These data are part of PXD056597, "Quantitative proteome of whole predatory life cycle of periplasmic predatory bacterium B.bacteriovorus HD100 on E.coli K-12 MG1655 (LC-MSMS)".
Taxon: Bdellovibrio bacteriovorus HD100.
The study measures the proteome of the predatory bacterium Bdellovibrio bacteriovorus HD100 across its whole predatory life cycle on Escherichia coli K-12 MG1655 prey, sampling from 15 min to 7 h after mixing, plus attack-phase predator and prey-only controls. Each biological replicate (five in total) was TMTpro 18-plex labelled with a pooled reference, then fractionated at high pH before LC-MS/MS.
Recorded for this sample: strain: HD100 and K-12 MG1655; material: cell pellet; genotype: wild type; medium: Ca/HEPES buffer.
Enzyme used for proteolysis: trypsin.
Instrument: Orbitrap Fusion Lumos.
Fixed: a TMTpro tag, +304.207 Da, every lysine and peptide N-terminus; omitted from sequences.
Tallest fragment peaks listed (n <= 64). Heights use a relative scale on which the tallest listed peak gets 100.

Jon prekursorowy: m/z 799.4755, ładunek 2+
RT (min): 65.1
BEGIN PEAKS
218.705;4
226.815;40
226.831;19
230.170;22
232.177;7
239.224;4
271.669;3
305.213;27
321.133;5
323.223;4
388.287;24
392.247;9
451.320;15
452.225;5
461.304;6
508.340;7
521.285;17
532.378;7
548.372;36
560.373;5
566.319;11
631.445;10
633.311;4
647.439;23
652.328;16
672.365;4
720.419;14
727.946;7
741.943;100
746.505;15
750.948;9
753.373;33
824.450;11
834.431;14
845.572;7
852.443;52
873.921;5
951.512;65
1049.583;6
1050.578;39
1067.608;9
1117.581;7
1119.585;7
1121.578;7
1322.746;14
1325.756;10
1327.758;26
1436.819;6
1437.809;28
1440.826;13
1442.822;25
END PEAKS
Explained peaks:
* 548.372 = y2
* 647.439 = y3
* 746.505 = y4
* 845.572 = y5
* 392.247 = b1
* 521.285 = b2
* 652.328 = b3
* 753.373 = b4
* 852.443 = b5
* 951.512 = b6
* 1050.578 = b7
* 741.943 = b8 2+
* 834.431 = b5-H2O
* 824.450 = a5
* 532.378 = int. VK
* 631.445 = int. VVK
* 305.213 = cleaved tag
Possible sequences:
#1 SEMTVVVKP (confident)
Calculated monoisotopic mass: 1596.9406 Da; Share of listed intensity explained: 56%; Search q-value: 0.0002; Neutral mass: 1596.936 Da